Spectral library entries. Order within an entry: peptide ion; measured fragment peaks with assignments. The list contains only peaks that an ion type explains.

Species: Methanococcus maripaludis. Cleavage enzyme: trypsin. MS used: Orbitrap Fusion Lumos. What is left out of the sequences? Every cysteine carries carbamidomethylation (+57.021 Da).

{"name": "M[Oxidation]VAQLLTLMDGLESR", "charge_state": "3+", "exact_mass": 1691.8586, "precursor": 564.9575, "x": [175.118, 187.143, 215.138, 219.114, 262.150, 415.185, 446.207, 559.289, 561.297, 676.325, 755.406, 773.426, 807.365, 920.448, 1021.493], "relInt": [228, 203, 157, 229, 379, 123, 149, 289, 866, 1000, 208, 131, 954, 308, 273], "ann": ["y1", "internal-LT-CO", "internal-LT", "a2", "y2", "internal-DGLE", "b4", "b5", "y5", "y6", "b7-H2O", "b7", "y7", "y8", "y9"]}
How sure: 0.99